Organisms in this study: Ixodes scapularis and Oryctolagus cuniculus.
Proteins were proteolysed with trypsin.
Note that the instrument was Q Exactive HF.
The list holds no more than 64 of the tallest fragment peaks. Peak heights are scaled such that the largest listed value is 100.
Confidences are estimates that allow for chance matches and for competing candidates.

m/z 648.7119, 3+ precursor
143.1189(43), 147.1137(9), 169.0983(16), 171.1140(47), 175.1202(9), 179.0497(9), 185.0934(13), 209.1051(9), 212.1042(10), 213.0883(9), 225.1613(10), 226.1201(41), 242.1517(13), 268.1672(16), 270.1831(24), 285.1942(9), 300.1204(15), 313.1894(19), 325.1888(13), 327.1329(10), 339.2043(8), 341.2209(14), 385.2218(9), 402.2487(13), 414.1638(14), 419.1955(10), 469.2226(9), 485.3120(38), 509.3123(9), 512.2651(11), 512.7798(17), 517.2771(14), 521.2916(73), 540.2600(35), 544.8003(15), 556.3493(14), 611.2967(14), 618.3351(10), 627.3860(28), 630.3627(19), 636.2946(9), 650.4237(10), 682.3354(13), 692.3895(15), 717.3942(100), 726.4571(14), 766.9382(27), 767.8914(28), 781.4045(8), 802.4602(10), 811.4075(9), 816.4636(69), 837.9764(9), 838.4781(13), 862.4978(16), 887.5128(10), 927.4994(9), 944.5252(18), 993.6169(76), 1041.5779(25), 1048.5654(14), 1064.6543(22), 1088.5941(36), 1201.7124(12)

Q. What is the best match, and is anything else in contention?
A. AVVAAPAYHAPAVVAAPAVAK (confident, 99%)

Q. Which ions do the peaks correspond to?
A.
* 147.1137 = y1+ +K
* 485.3120 = y5+
* 556.3493 = y6+ +A
* 627.3860 = y7+ +A
* 726.4571 = y8+ +V
* 993.6169 = y11+ +PAV
* 1064.6543 = y12+ +A
* 1201.7124 = y13+ +H
* 766.9382 = y16++ +PAY
* 802.4602 = y17++ +A
* 837.9764 = y18++ +A
* 887.5128 = y19++ +V
* 171.1140 = b2+ +AV
* 270.1831 = b3+ +V
* 341.2209 = b4+ +A
* 509.3123 = b6+ +AP
* 1048.5654 = b11+
* 143.1189 = a2+
* 242.1517 = internal VAA
* 268.1672 = internal PAV
* 339.2043 = internal VAAP
* 469.2226 = internal PAYH
* 540.2600 = internal PAYHA
* 838.4781 = y18++ M+1

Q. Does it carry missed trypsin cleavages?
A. Missed sites: 0.

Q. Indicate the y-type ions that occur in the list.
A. y1, y5, y6, y7, y8, y11, y12, y13, y16, y17, y18 and y19.